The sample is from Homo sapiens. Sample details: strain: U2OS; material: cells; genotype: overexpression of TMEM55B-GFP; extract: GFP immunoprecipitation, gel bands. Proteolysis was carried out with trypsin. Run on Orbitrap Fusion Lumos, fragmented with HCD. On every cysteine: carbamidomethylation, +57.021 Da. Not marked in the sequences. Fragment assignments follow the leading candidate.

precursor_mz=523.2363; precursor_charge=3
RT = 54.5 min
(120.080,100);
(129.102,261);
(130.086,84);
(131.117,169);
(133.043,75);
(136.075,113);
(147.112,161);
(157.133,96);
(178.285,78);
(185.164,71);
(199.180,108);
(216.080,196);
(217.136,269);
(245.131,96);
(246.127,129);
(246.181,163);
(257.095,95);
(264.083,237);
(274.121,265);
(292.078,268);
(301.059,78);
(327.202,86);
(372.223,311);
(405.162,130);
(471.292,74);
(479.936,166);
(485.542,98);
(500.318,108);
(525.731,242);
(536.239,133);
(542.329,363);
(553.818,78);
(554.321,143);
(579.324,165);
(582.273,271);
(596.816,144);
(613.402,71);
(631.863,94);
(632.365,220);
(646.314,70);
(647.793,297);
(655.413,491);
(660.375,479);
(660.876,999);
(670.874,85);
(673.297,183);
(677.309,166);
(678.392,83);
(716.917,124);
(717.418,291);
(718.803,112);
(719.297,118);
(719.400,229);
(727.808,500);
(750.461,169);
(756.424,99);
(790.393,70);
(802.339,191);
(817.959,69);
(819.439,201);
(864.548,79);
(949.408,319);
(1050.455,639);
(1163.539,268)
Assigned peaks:
imm. F: 120.080
y1-H2O: 129.102
y1-NH3: 130.086
imm. C(cam): 133.043
y1: 147.112
a2: 246.127
b2: 274.121
b3: 405.162
y11³⁺: 485.542
y8²⁺: 525.731
y4: 536.239
y9²⁺: 582.273
y10²⁺: 647.793
y5: 673.297
y11-H2O²⁺: 718.803
y11-NH3²⁺: 719.297
y11²⁺: 727.808
y6: 802.339
y7: 949.408
y8: 1050.455
y9: 1163.539
Interpretation: ICMLTFEHEMEK (confidence 99%)
Chemical formula: C67H106N16O21S3; Theoretical neutral mass: 1566.6881 Da; Share of listed intensity explained: 37%; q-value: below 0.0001; From protein: E3 ubiquitin-protein ligase makorin-2 (MKRN2, Q9H000); Species: Homo sapiens